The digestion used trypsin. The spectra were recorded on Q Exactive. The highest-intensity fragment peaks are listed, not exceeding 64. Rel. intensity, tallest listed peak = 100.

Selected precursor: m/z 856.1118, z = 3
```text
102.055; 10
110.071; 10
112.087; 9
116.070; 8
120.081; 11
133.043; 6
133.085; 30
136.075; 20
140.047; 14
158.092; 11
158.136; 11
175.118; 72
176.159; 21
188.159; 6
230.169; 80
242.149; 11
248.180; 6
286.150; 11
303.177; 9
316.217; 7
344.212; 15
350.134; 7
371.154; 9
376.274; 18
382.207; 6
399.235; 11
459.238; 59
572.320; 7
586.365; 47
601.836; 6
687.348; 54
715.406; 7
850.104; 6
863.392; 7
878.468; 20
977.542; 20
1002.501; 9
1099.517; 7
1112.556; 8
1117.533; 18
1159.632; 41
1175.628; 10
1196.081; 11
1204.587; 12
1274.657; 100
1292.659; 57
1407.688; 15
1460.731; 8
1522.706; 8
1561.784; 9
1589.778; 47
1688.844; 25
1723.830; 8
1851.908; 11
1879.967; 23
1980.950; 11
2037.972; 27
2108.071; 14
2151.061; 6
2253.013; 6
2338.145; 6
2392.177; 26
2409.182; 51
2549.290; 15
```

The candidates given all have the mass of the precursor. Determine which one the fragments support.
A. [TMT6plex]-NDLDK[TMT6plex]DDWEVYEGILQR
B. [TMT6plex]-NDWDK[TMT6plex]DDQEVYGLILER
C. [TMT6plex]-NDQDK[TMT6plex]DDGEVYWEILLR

Option A: [TMT6plex]-NDLDK[TMT6plex]DDWEVYEGILQR. Tally of matched b and y ions: 25 for A, 5 for B and 5 for C.

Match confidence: very strong
Fragment annotation: b_7 = 1274.657; intact tag = 230.169; y_1 = 175.118; b_2 = 459.238; y_10 = 1292.659; b_4 = 687.348; b_9 = 1589.778; y_5 = 586.365; b_6 = 1159.632; b_13 = 2037.972; b_16 = 2392.177; b_10 = 1688.844; y_13 = 1879.967; y_8 = 977.542; y_7 = 878.468; Y immonium = 136.075; y_11 = 1407.688; b_1 = 344.212; y_15 = 2108.071; y_1-17 = 158.092; y_2-17 = 286.150; int. LQ = 242.149; b_11 = 1851.908; b_12 = 1980.950; y_3-17 = 399.235; E immonium = 102.055; a_9 = 1561.784; y_2 = 303.177; R-17 immonium = 112.087; b_8 = 1460.731; y_12 = 1522.706; a_1 = 316.217; y_6 = 715.406; b_3 = 572.320; int. YEG = 350.134; b_14 = 2151.061; p-18^3 = 850.104